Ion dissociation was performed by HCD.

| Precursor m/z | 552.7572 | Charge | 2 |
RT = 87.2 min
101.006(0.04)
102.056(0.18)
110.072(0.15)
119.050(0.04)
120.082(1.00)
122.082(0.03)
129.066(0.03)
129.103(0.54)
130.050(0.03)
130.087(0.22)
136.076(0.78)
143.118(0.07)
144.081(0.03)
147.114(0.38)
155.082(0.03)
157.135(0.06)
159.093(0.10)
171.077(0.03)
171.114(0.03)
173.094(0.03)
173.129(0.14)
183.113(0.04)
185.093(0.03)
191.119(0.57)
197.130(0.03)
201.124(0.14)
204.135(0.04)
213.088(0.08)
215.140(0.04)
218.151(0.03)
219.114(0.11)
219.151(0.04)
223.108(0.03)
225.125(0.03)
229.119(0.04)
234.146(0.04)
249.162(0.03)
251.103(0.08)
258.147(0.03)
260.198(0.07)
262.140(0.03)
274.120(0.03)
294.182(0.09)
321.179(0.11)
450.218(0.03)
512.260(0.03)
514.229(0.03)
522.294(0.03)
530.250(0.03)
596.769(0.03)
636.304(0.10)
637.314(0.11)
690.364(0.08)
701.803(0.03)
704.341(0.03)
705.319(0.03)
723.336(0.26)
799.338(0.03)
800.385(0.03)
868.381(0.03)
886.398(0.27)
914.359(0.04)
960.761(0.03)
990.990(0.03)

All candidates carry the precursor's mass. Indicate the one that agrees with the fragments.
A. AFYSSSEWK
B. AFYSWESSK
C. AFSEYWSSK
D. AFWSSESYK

B fits best.

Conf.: near certain
Marked peaks: 147.114 = y1, 234.146 = y2, 321.179 = y3, 450.218 = y4, 636.304 = y5, 723.336 = y6, 886.398 = y7, 219.114 = b2, 129.103 = y1-H2O, 130.087 = y1-NH3, 705.319 = y6-H2O, 868.381 = y7-H2O, 191.119 = a2, 223.108 = int YS-CO, 251.103 = int YS, 274.120 = int SW, 102.056 = Imm-E, 120.082 = Imm-F, 136.076 = Imm-Y, 159.093 = Imm-W